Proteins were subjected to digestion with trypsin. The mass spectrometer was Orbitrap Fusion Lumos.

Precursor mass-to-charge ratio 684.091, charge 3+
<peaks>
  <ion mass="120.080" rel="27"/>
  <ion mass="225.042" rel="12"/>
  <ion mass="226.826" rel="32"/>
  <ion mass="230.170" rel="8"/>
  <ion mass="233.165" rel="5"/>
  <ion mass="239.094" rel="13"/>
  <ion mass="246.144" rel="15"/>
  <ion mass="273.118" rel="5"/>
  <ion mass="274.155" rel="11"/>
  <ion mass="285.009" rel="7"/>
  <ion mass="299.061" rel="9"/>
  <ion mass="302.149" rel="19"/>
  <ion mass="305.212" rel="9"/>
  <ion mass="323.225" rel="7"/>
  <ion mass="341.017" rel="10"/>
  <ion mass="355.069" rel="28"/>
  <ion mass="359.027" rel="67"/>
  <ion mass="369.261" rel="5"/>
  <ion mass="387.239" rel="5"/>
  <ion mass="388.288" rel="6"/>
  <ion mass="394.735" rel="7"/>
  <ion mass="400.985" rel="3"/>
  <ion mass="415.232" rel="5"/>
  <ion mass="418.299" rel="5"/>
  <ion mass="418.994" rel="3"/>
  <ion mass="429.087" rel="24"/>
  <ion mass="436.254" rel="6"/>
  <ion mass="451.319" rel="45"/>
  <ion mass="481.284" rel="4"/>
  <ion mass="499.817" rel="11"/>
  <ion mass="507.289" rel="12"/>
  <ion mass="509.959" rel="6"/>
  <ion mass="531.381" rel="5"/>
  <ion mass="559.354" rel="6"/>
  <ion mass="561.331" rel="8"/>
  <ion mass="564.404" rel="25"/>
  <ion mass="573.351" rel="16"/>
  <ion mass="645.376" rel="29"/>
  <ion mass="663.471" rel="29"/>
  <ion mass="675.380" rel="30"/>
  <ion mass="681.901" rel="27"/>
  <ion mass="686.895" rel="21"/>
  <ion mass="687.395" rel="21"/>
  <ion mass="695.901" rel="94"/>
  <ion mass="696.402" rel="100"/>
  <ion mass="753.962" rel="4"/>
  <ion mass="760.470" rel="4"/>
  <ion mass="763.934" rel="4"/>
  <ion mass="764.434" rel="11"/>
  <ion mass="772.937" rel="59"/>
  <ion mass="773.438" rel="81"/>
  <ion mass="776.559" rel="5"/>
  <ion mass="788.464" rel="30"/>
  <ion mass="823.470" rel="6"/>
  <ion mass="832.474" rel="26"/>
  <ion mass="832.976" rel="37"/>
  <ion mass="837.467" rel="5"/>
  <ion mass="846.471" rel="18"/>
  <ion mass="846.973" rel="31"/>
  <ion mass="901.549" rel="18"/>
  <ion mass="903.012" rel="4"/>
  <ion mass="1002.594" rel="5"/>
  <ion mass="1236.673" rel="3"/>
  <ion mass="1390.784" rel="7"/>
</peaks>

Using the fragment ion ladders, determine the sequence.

Converting the precursor at m/z 684.091 (3+) to neutral mass gives 2049.251 Da.

The y series goes from the C-terminus, and its starting value is water plus a proton (19.018):
y1 451.319: +432.301 = K(+304.21)
y2 564.404: +113.085 = L/I
y3 663.471: +99.067 = V
y4 776.559: +113.088 = L/I
Last y -> MH+ (whole peptide): 1273.70 = residues not identified by this step

The b-ion series, read from the N-terminus, with a start of 1.007 (one proton):
b1 436.254: +435.247 = M with the terminal +304.21
b2 507.289: +71.035 = A
b4 675.380: +168.091 = a gap that may be A + P (this step gives no order)
b5 788.464: +113.084 = L/I
b6 901.549: +113.085 = L/I
b7 1002.594: +101.045 = T

Across the two ladders, b 1002.594 to the complement of y 776.559: 272.11 = residues not identified by this step

What the steps support is (tmtpro)-MA[168.091]LLT[272.11]LVLK(tmtpro); they leave the rest open. I and L are not distinguished.

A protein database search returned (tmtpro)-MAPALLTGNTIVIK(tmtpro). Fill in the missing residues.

- PA: calculated 168.090, observed 168.091
- GNT: calculated 272.112, observed 272.11
The peptide's calculated mass is 2049.252 Da.

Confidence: very strong, 99%
Peaks accounted for:
m/z 451.319: y1
m/z 564.404: y2
m/z 663.471: y3
m/z 776.559: y4
m/z 436.254: b1
m/z 507.289: b2
m/z 675.380: b4
m/z 788.464: b5
m/z 901.549: b6
m/z 1002.594: b7
m/z 760.470: a5
m/z 305.212: intact tag